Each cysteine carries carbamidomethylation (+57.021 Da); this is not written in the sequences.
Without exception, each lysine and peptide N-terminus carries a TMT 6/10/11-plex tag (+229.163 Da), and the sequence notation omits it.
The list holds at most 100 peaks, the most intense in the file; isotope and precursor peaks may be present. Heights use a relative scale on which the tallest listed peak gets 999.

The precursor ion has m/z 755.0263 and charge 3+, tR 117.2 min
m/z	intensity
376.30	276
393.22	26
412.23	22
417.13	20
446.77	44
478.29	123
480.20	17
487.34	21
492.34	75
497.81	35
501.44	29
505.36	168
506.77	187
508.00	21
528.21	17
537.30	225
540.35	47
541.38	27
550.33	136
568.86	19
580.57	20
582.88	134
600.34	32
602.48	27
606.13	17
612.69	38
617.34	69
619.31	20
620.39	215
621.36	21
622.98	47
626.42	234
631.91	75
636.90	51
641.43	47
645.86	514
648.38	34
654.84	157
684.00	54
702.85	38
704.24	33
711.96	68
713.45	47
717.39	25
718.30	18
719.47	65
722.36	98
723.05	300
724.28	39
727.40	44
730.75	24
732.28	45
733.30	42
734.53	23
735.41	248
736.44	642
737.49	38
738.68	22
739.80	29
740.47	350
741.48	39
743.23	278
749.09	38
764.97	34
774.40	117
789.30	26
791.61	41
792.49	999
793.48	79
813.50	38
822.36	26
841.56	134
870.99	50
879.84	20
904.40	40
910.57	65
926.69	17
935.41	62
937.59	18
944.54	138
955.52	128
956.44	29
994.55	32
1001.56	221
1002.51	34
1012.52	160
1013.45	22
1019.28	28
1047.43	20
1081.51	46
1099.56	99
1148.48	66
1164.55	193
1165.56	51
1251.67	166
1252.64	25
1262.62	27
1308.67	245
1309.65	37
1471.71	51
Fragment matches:
376.30: y1+
393.22: b1+
478.29: y6++
487.34: y2-H2O+
505.36: y2+
506.77: y7++
540.35: b2+
550.33: y8++
582.88: b7++
620.39: y3+
621.36: y3+ isotope
626.42: b8++
631.91: y9++
641.43: b3+
645.86: b9-H2O++
654.84: b9++
711.96: y10++
717.39: y4-H2O+
722.36: b4-H2O+
735.41: y4+
736.44: b10++
740.47: b4+
741.48: b4+ isotope
764.97: b11++
774.40: y5-H2O+
792.49: y5+
793.48: y5+ isotope
841.56: b5+
944.54: b14++
955.52: y6+
956.44: y6+ isotope
994.55: y7-H2O+
1001.56: b6+
1002.51: b6+ isotope
1012.52: y7+
1013.45: y7+ isotope
1099.56: y8+
1164.55: b7+
1165.56: b7+ isotope
1251.67: b8+
1252.64: b8+ isotope
1262.62: y9+
1308.67: b9+
1309.65: b9+ isotope
1471.71: b10+
Candidate peptides:
#1 YFTVTCYSGYGDDEK, 99%
Formula: C96[13C]8H149N19[15N]2O33S | Precursor error: +0.6 ppm | Explained intensity: 72% | Backbone bonds with an ion: 14 of 14 | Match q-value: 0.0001 | From protein: DnaJ homolog subfamily C member 21 (DNAJC21, Q5F1R6) | Species: Homo sapiens | Neutral mass: 2262.057 Da | Order not fixed by the main ion series: none

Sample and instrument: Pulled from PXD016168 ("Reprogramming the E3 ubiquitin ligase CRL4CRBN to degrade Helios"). The biological source of the sample is Homo sapiens. Sample details: run type: fraction series; strain: Jurkat; material: cells; health: T-cell acute lymphoblastic leukemia cell line; time: 4 hours; tmt channels: vehicle (DMSO) x3, ALV1 1 µM, ALV2 1 µM; fraction: 10. The protease used was trypsin. Instrument: Orbitrap Fusion Lumos (fragmentation by CID). Fragment tolerance: 0.5 m/z.